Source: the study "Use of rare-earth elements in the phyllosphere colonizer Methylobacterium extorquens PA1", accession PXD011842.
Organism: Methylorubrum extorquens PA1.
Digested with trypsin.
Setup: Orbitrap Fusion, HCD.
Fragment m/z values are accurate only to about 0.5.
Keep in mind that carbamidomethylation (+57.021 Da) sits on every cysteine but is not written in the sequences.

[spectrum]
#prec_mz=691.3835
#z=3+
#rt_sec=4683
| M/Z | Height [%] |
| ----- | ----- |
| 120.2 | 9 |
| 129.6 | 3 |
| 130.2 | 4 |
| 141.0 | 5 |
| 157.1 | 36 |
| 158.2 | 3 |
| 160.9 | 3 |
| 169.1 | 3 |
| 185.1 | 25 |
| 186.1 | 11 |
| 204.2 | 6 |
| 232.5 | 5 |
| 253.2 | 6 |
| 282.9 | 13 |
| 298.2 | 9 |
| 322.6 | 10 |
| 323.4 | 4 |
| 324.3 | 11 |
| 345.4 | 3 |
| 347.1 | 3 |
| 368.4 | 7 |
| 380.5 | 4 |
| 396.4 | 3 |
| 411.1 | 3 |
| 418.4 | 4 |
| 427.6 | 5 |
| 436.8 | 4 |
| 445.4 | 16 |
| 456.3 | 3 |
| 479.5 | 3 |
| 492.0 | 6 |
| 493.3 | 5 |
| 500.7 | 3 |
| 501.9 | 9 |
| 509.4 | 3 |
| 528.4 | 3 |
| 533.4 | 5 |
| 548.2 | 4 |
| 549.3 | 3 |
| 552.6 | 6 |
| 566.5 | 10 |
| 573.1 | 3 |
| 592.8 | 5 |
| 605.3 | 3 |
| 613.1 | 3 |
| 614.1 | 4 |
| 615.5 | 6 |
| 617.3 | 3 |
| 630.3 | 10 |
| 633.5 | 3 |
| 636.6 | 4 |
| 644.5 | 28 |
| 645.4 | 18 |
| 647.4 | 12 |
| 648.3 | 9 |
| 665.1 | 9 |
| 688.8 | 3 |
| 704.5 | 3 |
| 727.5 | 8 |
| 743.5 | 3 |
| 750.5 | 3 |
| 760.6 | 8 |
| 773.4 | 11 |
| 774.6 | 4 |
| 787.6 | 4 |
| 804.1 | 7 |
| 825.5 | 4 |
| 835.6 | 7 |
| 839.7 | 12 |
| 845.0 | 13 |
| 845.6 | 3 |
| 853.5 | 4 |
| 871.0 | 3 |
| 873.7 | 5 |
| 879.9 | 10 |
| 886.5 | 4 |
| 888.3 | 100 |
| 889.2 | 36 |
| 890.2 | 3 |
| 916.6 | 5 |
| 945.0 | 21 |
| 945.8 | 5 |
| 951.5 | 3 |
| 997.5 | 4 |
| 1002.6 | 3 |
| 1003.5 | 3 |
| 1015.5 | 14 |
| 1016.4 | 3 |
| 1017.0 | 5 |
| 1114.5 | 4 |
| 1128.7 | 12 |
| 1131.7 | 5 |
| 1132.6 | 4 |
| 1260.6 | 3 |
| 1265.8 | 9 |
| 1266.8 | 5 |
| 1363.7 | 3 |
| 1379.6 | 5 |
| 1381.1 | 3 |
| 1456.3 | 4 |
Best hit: AIIPANINHLELEPMAIGR (confidence 0.99)
Mods: none; Molecular formula: C92H154N26O26S; Monoisotopic mass: 2071.1248 Da; Intensity explained: 41%; Bond coverage: 10 of 18; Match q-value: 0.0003; Protein match: Phosphomethylpyrimidine synthase (thiC, A0AAX3WLL3); Protein positions: 196-214; Organism: Methylorubrum extorquens; Neutral mass: 2071.129 Da; Stretches of unproven order: A1-I2, N6-N8, P14-R19
Peak annotations:
y16^2	888.3
a2 or y1-H2O	157.1
y6	644.5
b2	185.1
y17^2	945.0
y9	1015.5
y10	1128.7
y15^2	839.7
y7	773.4
y6^2	322.6
y17^3	630.3
b3	298.2
y11	1265.8
y14^2	804.1
y11 13C	1266.8
y9-H2O	997.5
y8	886.5
y9 13C	1016.4
y11^2	633.5